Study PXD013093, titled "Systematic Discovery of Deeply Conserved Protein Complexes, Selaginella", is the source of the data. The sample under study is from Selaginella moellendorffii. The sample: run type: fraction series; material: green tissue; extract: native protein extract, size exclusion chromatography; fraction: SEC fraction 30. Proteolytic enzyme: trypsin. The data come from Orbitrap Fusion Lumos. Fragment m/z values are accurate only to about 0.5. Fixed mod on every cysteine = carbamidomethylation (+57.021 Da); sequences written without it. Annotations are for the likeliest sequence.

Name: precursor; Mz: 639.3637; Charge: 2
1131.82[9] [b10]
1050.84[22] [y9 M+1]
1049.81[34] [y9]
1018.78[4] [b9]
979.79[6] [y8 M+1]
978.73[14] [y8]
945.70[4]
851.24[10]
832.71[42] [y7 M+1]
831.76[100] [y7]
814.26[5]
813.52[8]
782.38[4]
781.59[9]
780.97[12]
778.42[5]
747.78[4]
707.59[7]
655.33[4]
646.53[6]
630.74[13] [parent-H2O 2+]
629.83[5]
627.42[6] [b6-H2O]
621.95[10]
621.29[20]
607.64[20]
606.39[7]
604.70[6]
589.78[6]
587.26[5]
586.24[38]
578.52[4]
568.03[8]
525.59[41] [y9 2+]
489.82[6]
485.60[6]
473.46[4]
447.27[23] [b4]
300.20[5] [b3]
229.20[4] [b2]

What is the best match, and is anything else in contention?
1) VEAM(ox)PTFLLIK (confidence 99%)